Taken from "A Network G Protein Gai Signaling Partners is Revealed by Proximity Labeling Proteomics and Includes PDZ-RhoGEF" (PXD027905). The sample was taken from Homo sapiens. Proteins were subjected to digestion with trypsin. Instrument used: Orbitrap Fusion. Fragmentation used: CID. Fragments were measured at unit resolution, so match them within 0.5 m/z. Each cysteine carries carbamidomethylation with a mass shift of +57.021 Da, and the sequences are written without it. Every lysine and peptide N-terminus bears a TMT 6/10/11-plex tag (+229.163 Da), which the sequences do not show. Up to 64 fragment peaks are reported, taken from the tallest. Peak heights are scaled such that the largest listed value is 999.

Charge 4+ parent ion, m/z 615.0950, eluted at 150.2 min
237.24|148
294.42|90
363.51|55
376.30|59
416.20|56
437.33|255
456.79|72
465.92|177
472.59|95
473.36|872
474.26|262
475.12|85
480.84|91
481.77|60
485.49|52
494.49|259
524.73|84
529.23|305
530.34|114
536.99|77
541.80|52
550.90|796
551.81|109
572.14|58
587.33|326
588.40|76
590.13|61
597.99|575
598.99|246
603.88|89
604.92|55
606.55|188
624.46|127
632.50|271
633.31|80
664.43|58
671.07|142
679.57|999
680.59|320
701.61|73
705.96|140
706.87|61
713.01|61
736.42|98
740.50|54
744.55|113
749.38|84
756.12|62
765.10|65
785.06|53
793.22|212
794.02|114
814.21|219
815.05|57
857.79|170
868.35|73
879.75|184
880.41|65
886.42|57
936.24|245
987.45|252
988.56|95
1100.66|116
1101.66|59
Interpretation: ENNNNNEKVLDLEPK
Estimated confidence: 98%
Chemical formula: C97[13C]12H180N25[15N]3O35
Intensity explained: 23%
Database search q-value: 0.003
From protein: Coilin (COIL, P38432)
Protein positions: 137-151
Taxon: Homo sapiens
Measured neutral mass: 2456.351 Da
Residues the ladder does not order: E1-N3, E7-V9, L10-E13
Fragment matches: {"y1": 376.30, "y2": 473.36, "y6++": 472.59, "y9++": 765.10, "y12++": 936.24, "y12+++": 624.46, "b3": 587.33, "b3++": 294.42, "y9-H2O++": 756.12, "y2++ or b2++": 237.24, "y2 isotope": 474.26, "b3 isotope": 588.40}